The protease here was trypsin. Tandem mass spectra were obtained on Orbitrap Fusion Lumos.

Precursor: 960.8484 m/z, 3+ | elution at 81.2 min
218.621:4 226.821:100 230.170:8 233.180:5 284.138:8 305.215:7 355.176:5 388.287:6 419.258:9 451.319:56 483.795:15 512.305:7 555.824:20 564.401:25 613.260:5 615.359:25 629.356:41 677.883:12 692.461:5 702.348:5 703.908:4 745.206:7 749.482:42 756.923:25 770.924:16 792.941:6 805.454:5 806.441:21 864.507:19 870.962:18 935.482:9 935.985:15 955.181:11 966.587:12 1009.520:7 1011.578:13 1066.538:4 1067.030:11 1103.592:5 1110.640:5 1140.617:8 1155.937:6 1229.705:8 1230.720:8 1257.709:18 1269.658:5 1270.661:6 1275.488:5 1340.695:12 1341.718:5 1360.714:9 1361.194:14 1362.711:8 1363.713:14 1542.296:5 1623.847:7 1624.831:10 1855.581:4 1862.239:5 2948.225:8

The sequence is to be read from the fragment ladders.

From precursor m/z 960.8484 and charge 3+, the neutral mass comes to 2879.523 Da.

y ladder, starting at 19.018 for water plus a proton, read from the C-terminus:
y1 451.319: +432.301 = K(+304.21)
y2 564.401: +113.082 = L/I
y3 692.461: +128.060 = Q
y4 749.482: +57.021 = G
y5 864.507: +115.025 = D
y6 1011.578: +147.071 = F
y7 1140.617: +129.039 = E
y8 1269.658: +129.041 = E
y9 1340.695: +71.037 = A
y11 1623.847: +283.152 = maybe P + W; order not shown
Interval from the last y ion to the full peptide (MH+): 1256.68 = residues not identified by this step

The b series is read from the N-terminus and starts from a proton (1.007):
b1 419.258: +418.251 = N with the terminal +304.21
b3 966.587: +547.329 = maybe D + K(+304.21); order not shown
b5 1110.640: +144.053 = maybe G + S; order not shown
b6 1257.709: +147.069 = F

Putting the steps together: (+304.21)-N[547.329][144.053]F[283.152]AEEFDGQLK(+304.21). This is not a full sequence. L = Leu or Ile.

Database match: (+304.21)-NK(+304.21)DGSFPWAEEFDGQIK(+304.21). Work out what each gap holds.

547.329 Da is K(+304.21)D, whose residues add up to 547.329.
144.053 Da is GS, whose residues add up to 144.053.
283.152 Da is PW, whose residues add up to 283.132.
Total: 2879.528 Da calculated, 2879.523 Da from the precursor.

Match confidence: very high, 99%
Peak annotations: 284.138 (internal PW), 305.215 (intact tag), 355.176 (internal PWA), 419.258 (b1), 451.319 (y1), 483.795 (b3^2), 512.305 (b4^2), 555.824 (b5^2), 564.401 (y2), 613.260 (internal PWAEE), 629.356 (b6^2), 677.883 (b7^2), 692.461 (y3), 749.482 (y4), 770.924 (b8^2), 806.441 (b9^2), 864.507 (y5), 870.962 (b10^2), 935.482 (b11^2), 935.985 (b11^2 13C), 955.181 (p-17^3), 966.587 (b3), 1011.578 (y6), 1066.538 (b13^2), 1110.640 (b5), 1140.617 (y7), 1229.705 (a6), 1257.709 (b6), 1269.658 (y8), 1270.661 (y8 13C), 1340.695 (y9), 1623.847 (y11)